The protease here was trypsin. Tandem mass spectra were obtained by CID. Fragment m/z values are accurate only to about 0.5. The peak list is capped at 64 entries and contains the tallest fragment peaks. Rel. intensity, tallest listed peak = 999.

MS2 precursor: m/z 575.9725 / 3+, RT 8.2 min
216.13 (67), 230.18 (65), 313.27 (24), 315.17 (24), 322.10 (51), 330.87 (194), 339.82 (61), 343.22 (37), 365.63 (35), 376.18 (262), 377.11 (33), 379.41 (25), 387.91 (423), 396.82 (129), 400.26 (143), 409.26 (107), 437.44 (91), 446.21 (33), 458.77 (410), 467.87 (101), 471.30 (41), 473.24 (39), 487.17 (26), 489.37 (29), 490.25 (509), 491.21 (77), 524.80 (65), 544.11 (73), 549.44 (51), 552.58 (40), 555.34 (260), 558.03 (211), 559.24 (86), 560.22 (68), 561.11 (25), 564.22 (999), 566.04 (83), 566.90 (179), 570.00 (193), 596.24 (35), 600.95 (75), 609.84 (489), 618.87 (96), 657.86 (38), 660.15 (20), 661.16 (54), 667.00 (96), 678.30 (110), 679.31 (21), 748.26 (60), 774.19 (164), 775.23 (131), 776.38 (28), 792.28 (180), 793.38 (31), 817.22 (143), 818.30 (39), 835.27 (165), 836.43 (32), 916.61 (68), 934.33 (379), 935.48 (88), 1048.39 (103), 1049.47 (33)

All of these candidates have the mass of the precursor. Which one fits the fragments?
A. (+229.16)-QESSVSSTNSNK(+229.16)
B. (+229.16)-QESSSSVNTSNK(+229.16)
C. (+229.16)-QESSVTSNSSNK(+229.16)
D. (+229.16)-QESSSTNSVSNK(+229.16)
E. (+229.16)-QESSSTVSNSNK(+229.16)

Option B. b and y ions that find a matching peak: 7 for A, 14 for B, 4 for C, 6 for D and 6 for E.

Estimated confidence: 99%
Marked peaks: {"376.18": "y1", "377.11": "y1 iso1", "396.82": "y5 2+", "409.26": "b6-H2O 2+", "446.21": "y6 2+", "458.77": "b7-H2O 2+", "467.87": "b7 2+", "473.24": "y2-NH3", "487.17": "b2", "490.25": "y2", "491.21": "y2 iso1", "570.00": "parent-H2O 3+", "609.84": "b10-H2O 2+", "618.87": "b10 2+", "661.16": "b4", "667.00": "b11-H2O 2+", "678.30": "y4", "679.31": "y4 iso1", "748.26": "b5", "792.28": "y5", "793.38": "y5 iso1", "835.27": "b6", "836.43": "b6 iso1", "934.33": "b7", "935.48": "b7 iso1", "1048.39": "b8", "1049.47": "b8 iso1"}